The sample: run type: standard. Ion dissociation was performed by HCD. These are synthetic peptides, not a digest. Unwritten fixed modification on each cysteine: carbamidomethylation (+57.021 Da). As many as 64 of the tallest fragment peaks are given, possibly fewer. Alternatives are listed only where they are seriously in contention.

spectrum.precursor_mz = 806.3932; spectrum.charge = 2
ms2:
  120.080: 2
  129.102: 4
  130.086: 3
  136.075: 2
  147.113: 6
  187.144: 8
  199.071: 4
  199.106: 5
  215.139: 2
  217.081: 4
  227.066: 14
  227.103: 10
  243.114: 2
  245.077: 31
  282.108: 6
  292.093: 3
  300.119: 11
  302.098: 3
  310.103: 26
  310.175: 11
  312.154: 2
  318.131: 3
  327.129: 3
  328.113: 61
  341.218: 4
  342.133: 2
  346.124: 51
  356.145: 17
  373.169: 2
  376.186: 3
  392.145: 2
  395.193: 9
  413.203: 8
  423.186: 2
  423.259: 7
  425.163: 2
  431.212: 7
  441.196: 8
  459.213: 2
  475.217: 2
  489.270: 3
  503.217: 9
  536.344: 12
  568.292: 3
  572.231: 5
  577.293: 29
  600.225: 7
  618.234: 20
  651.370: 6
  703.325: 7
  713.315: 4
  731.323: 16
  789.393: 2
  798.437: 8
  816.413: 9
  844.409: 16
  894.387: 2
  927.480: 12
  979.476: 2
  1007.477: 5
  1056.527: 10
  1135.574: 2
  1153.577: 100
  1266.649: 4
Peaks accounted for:
F immonium	120.080
y1-H2O	129.102
y1-NH3	130.086
Y immonium	136.075
y1	147.113
internal TL-CO	187.144
internal PE-CO	199.106
internal TL	215.139
a2	217.081
b2-H2O	227.066
internal PE	227.103
b2	245.077
y2	310.175
a3	318.131
b3-H2O	328.113
b3	346.124
internal PEE	356.145
internal FDL	376.186
internal EFD	392.145
y3	423.259
a4	431.212
b4-H2O	441.196
b4	459.213
internal FDLL	489.270
internal PEEF	503.217
y4	536.344
y9-H2O^2	568.292
y9^2	577.293
y5	651.370
internal PEEFDL	731.323
y6	798.437
y7	927.480
y8	1056.527
y9-H2O	1135.574
y9	1153.577
y10	1266.649
Shortlist:
* EDTLPEEFDLLYK (confidence 99%)
Cleavages seen: 11 of 12 | Residues whose order the peaks leave open: E1-D2